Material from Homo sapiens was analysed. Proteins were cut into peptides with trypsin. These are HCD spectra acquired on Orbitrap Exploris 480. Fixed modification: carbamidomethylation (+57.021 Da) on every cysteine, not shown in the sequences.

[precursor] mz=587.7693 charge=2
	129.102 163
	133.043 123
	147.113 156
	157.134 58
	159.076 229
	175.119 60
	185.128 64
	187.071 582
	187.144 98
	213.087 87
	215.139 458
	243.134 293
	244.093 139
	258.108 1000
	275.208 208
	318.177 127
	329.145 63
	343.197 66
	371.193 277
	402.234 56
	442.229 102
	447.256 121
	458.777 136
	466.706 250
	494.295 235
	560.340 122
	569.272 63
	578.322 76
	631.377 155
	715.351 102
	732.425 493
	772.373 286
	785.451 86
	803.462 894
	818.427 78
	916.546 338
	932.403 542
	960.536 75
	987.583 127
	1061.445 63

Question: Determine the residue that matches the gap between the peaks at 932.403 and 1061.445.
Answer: Gap of 129.042 observed, consistent with residue mass 129.043 for glutamate (E).

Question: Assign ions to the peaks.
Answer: {"y1 +K": 147.113, "y3 +GN": 318.177, "y7": 715.351, "y8 +G": 772.373, "y9 +C": 932.403, "y9++": 466.706, "y10 +E": 1061.445, "b2 +LE": 243.134, "y1-H2O": 129.102, "a2": 215.139, "imm(C(cam))": 133.043}

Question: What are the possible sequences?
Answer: LECGGGPWGNK (0.99)
Looks chimeric with: DAALATALGDKK/2 at m/z 587.33, with b2 187.071, b3 258.108, y2 275.208, b4 371.193, b5 442.229, y4 447.256, y5 560.340, y6 631.377, y7 732.425, y8 803.462, y9 916.546, y10 987.583